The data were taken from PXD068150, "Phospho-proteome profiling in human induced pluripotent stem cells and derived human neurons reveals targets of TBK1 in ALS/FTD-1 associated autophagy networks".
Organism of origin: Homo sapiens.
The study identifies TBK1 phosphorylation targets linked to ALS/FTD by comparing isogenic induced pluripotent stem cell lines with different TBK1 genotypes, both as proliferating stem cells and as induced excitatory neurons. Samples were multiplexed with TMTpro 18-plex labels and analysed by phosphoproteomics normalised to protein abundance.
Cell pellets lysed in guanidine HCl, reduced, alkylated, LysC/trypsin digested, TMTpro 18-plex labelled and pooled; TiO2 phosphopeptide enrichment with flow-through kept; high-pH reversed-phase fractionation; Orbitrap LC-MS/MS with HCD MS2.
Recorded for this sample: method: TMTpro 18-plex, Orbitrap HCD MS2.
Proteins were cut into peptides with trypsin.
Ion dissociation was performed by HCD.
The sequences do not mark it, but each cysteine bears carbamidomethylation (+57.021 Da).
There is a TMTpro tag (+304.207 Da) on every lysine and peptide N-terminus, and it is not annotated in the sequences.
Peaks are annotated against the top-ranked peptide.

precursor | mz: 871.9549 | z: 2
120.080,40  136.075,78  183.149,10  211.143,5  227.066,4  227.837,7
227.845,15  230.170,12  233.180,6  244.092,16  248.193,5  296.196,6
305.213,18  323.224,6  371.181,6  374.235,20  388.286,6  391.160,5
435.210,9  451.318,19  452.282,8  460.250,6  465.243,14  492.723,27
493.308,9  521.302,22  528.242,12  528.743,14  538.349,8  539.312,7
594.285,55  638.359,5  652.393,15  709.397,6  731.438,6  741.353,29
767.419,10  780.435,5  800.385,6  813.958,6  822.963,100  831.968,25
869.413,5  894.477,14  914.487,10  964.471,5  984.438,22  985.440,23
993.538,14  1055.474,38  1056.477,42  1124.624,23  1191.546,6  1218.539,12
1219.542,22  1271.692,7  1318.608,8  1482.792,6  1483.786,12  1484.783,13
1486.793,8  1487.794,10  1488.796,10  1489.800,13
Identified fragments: 451.318 y1+ | 538.349 y2+ | 652.393 y3+ | 767.419 y4+ | 914.487 y5+ | 1124.624 y7+ | 1271.692 y8+ | 521.302 b2-H3PO4+ | 731.438 b4-H3PO4+ | 993.538 b6-H3PO4+ | 822.963 p-H3PO4++ | 120.080 imm. F | 305.213 cleaved tag
Shortlist:
#1 S[+79.9663]FPLFDNSK (99%)
Modifications: phosphorylation on S1; Calculated monoisotopic mass: 1741.8937 Da; Precursor mass error: +0.9 ppm; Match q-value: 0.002; Protein match: Protein FAM83B (FAM83B, Q5T0W9)